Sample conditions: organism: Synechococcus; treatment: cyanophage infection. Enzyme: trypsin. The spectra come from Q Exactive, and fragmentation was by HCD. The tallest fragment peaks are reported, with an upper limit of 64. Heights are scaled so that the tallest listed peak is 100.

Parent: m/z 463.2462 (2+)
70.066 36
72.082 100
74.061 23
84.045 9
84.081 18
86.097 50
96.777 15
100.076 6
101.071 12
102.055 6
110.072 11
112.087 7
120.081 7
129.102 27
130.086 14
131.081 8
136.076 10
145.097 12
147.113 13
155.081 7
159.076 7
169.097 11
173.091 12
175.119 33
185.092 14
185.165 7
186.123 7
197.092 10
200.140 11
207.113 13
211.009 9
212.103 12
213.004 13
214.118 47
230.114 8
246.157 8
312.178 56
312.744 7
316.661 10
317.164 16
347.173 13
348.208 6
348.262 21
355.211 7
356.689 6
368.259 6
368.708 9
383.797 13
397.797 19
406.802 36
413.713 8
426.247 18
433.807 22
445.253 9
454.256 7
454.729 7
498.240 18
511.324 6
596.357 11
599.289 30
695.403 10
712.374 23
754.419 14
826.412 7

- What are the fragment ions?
  72.082 immonium V, 74.061 immonium T, 86.097 immonium L/I, 110.072 immonium H, 112.087 immonium R-NH3, 145.097 int(TA-CO), 155.081 int(TA-H2O), 173.091 int(TA), 175.119 y_1, 186.123 a_2, 197.092 b_2-NH3, 214.118 b_2, 312.178 y_2, 356.689 y_6^2, 413.713 y_7^2, 454.729 precursor-NH3^2, 498.240 y_4, 599.289 y_5, 712.374 y_6, 826.412 y_7

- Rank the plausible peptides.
  VNLTADHR [very high]

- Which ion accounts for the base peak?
  The peak at m/z 72.082 is assigned to immonium V, which represents the immonium ion of valine.

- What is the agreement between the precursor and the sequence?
  Compared with the calculated m/z (463.2461), the error amounts to +0.1 ppm.

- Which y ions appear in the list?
  y1, y2, y4, y5, y6 and y7.

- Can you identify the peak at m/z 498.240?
  That peak, m/z 498.240, is y_4: the last 4 residues (ADHR), charge 1+.